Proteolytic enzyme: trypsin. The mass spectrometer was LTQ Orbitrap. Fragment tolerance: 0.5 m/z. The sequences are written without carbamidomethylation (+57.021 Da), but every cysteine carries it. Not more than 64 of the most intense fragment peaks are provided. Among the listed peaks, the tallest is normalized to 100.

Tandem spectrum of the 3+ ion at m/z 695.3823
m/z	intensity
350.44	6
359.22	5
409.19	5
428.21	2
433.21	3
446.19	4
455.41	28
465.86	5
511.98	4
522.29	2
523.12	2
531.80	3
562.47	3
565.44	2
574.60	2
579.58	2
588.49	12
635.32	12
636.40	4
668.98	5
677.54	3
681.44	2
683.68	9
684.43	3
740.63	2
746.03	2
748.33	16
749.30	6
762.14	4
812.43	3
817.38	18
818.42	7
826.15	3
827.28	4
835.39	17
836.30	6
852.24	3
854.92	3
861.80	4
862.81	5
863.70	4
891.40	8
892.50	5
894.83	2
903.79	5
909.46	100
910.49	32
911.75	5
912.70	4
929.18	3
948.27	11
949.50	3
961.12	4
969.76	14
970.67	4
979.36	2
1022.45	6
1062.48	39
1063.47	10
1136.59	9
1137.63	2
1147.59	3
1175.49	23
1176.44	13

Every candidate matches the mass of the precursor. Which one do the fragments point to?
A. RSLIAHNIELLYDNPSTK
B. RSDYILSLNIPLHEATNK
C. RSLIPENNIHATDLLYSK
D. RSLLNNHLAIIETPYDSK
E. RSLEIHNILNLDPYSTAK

B, that is, RSDYILSLNIPLHEATNK.

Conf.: confident, 99%
Fragment matches: 359.22 (b3); 433.21 (y4); 455.41 (y8(2+)); 531.80 (b9(2+)); 588.49 (b10(2+)); 635.32 (b5); 636.40 (b5 M+1); 668.98 (y12(2+)); 748.33 (b6); 749.30 (b6 M+1); 812.43 (y7); 817.38 (b7-H2O or b14-H2O(2+)); 835.39 (b7); 836.30 (b7 M+1); 891.40 (y8-H2O); 892.50 (y8-H2O M+1); 909.46 (y8); 910.49 (y8 M+1); 969.76 (b17(2+)); 1022.45 (y9); 1062.48 (b9); 1063.47 (b9 M+1); 1136.59 (y10); 1137.63 (y10 M+1); 1175.49 (b10); 1176.44 (b10 M+1)